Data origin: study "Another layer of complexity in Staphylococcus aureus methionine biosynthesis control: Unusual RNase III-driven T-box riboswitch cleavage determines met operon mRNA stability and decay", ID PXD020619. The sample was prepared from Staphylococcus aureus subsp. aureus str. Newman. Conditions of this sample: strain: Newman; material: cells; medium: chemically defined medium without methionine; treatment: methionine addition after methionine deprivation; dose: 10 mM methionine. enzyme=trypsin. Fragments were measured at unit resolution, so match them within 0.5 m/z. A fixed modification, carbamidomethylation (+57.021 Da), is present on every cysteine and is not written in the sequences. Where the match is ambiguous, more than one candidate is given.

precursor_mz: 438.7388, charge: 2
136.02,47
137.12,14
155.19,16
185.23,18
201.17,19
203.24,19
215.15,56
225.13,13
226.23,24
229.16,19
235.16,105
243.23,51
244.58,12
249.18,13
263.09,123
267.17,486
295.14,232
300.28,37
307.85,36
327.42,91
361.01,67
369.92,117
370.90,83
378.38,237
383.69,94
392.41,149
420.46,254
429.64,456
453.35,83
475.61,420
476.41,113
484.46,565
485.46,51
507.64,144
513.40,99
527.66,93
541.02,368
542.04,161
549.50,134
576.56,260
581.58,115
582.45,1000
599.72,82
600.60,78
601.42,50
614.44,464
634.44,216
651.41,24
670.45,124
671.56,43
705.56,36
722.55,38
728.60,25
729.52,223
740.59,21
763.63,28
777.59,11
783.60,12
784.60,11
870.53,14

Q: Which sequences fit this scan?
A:
1) FFENIAK[Label:13C(6)15N(2)] [probable]

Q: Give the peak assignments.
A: 155.19 (y1), 226.23 (y2), 267.17 (a2), 295.14 (b2), 429.64 (parent-H2O(2+)), 453.35 (y4), 582.45 (y5), 634.44 (b5-NH3), 651.41 (b5), 705.56 (b6-NH3), 722.55 (b6), 729.52 (y6)

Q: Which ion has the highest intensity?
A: Assignment for m/z 582.45: y5, i.e. the last 5 residues (ENIAK), charge 1+.

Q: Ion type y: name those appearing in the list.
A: y1, y2, y4, y5 and y6.

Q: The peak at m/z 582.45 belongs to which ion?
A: Peak at m/z 582.45, assigned y5: the last 5 residues (ENIAK), charge 1+.

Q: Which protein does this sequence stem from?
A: 5-methyltetrahydrofolate-homocysteine methyltransferase (metH, A0A0H3KAS5), residues 338 to 344.